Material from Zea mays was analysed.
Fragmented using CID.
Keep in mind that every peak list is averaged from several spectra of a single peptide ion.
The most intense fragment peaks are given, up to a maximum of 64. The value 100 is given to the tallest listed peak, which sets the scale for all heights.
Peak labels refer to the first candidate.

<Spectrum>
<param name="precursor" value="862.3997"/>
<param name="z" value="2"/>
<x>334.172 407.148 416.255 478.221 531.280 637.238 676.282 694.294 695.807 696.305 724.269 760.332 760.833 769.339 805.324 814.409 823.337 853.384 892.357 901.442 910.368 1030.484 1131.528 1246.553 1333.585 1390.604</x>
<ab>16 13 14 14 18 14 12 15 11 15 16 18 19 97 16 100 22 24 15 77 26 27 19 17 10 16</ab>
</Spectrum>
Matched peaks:
416.255 y3
531.280 y4
814.409 y6
901.442 y7
1030.484 y8
1131.528 y9
1246.553 y10
1333.585 y11
1390.604 y12
695.807 y12++
769.339 y13++
334.172 b3
478.221 b5
694.294 b7
823.337 b8
910.368 b9
760.332 y13-H2O++
760.833 y13-NH3++
676.282 b7-H2O
805.324 b8-H2O
892.357 b9-H2O
853.384 precursor-H2O++
407.148 FGSD internal
696.305 y12++ M+1
Top hit: SVFGSDTESPWDQIR
Conf.: confident, 99%
Theoretical neutral mass: 1722.7849 Da; Intensity explained: 96%; Bond coverage: 10 of 14; Order taken from the database: S1-V2, P10-W11, Q13-R15